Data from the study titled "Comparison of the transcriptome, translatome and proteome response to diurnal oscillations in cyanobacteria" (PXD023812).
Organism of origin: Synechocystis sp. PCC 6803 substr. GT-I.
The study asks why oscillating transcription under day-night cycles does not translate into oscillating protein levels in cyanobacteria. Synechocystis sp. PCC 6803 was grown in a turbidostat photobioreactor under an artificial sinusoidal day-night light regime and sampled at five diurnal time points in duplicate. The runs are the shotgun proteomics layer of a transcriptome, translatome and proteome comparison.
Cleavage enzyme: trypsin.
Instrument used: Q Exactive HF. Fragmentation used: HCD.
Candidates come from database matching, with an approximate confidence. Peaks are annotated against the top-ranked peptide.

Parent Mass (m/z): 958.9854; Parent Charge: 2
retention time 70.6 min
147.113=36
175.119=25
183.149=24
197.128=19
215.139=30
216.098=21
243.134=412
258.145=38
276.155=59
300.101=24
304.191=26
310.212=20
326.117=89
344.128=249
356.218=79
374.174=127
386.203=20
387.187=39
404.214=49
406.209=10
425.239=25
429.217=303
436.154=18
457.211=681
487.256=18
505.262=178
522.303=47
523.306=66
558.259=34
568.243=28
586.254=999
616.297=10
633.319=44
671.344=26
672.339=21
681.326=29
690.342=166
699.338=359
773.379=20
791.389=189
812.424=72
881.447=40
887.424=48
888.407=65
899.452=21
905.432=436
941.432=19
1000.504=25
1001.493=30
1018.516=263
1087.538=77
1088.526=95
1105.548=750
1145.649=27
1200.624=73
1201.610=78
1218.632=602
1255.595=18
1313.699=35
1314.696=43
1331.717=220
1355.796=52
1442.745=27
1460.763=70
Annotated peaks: 586.25 [b5], 1105.55 [y10], 457.21 [b4], 1218.63 [y11], 905.43 [y8], 243.13 [internal-LE], 699.34 [b6], 429.22 [a4], 1018.52 [y9], 344.13 [b3], 1331.72 [y12], 791.39 [y7], 505.26 [y4], 690.34 [y6], 374.17 [internal-MLE], 1088.53 [y10-NH3], 326.12 [b3-H2O], 356.22 [internal-LEI], 1201.61 [y11-NH3], 1087.54 [y10-H2O], 1200.62 [y11-H2O], 812.42 [b7], 1460.76 [y13], 888.41 [y8-NH3], 276.16 [y2], 404.21 [y3], 887.42 [y8-H2O], 633.32 [y5], 1314.70 [y12-NH3], 881.45 [b8-H2O], 387.19 [y3-NH3], 258.15 [y2-H2O], 147.11 [y1], 1313.70 [y12-H2O], 558.26 [a5], 215.14 [internal-LE-CO], 1001.49 [y9-NH3], 681.33 [b6-H2O], 568.24 [b5-H2O], 1442.75 [y13-H2O], 671.34 [a6], 1000.50 [y9-H2O], 899.45 [b8], 216.10 [internal-NT], 773.38 [y7-H2O], 386.20 [y3-H2O], 487.26 [y4-H2O], 616.30 [y5-NH3]
Top candidate: (-17.03)-QTMLEILSLNTGQTQEK (0.99)
Calculated monoisotopic mass: 1915.9561 Da | Error: +0.1 ppm | Share of listed intensity explained: 94% | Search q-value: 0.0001 | From protein: Putative ATP-dependent Clp protease proteolytic subunit-like (clpR, P74466) | Location: 170-186 | Taxon: Synechocystis sp.